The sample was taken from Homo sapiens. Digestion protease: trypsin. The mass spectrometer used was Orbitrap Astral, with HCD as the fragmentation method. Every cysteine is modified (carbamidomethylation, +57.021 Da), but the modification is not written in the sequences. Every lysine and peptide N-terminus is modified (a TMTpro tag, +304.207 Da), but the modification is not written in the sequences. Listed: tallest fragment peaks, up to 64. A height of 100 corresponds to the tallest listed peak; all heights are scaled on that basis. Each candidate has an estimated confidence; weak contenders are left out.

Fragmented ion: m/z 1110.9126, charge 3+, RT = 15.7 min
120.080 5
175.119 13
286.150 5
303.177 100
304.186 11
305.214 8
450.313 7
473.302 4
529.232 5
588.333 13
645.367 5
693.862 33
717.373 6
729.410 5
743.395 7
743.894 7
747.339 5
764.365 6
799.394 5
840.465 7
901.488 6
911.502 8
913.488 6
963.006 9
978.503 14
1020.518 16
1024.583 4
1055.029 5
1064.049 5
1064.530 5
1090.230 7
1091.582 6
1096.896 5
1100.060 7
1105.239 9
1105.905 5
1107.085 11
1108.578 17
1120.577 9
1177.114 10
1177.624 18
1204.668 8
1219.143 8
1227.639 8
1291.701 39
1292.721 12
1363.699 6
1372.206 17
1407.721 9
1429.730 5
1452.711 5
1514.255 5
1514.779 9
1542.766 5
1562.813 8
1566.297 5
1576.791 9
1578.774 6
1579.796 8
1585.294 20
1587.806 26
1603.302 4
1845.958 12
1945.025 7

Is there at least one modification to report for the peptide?
No modification to report.

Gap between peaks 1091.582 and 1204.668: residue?
The difference is 113.086, which corresponds to leucine or isoleucine (L/I), residue mass 113.084.

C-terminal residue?
Residue: arginine (R).

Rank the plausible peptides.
{"PADEIAVDRDVPWGVDSLITLAFQDQR": 0.99}

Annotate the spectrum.
175.119: y_1+, 303.177: y_2+, 764.365: y_6+, 978.503: y_8+, 1091.582: y_9+, 1204.668: y_10+, 1291.701: y_11+, 1562.813: y_14+, 1845.958: y_16+, 1945.025: y_17+, 1108.578: y_19++, 1372.206: y_24++, 1429.730: y_25++, 473.302: b_2+, 588.333: b_3+, 717.373: b_4+, 901.488: b_6+, 693.862: b_10++, 743.395: b_11++, 963.006: b_15++, 1020.518: b_16++, 1064.049: b_17++, 1120.577: b_18++, 1177.114: b_19++, 1227.639: b_20++, 1514.779: b_25++, 286.150: y_2-NH3+, 529.232: y_4-NH3+, 747.339: y_6-NH3+, 1100.060: y_19-NH3++, 1363.699: y_24-NH3++, 1055.029: b_17-H2O++, 1219.143: b_20-NH3++, 1105.239: prec-NH3+++, 120.080: F immonium, 305.214: whole tag, 743.894: b_11++ iso1, 1177.624: b_19++ iso1

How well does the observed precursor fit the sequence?
We calculate m/z 1110.9145, so the error is -1.7 ppm.

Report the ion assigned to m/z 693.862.
m/z: 693.862 | Ion: b_10++ | Description: the first 10 residues (PADEIAVDRD), charge 2+

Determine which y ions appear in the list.
y1, y2, y6, y8, y9, y10, y11, y14, y16, y17, y19, y24 and y25.